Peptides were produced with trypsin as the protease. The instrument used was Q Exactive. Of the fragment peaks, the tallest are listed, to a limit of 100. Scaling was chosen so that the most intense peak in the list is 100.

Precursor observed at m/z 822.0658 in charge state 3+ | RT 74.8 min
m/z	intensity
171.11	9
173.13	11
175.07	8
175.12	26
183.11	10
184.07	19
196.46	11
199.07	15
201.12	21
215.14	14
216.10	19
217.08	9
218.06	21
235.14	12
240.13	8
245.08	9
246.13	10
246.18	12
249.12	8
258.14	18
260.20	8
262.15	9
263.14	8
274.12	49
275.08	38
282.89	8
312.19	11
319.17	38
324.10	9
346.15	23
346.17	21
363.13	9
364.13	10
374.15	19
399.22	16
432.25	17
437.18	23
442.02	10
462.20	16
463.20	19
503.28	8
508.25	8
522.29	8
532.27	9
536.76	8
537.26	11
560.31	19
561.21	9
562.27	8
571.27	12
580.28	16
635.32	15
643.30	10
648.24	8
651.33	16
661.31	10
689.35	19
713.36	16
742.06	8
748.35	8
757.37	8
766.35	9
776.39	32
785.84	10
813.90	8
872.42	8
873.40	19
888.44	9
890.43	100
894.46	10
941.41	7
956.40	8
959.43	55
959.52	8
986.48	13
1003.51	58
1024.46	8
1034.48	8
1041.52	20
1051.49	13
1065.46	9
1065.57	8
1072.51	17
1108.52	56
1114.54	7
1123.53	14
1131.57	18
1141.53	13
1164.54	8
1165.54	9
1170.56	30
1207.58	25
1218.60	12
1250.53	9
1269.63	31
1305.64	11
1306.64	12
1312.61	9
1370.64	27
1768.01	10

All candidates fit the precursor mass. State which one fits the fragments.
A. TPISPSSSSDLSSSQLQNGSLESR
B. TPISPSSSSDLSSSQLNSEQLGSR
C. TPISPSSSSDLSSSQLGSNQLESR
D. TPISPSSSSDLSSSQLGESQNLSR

B, peptide TPISPSSSSDLSSSQLNSEQLGSR.

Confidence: near certain, 99%
What each peak is:
171.11,a2
175.12,y1
240.13,int LGS-H2O
258.14,int LGS
262.15,y2
312.19,b3
319.17,y3
399.22,b4
432.25,y4
560.31,y5
561.21,int PSSSSD
689.35,y6
757.37,b8
776.39,y7
872.42,y8-H2O
873.40,y8-NH3
890.43,y8
941.41,b10-H2O
959.43,b10
986.48,y9-NH3
1003.51,y9
1072.51,b11
1114.54,y10-NH3
1131.57,y10
1141.53,b12-H2O
1218.60,y11
1305.64,y12
1306.64,y12 M+1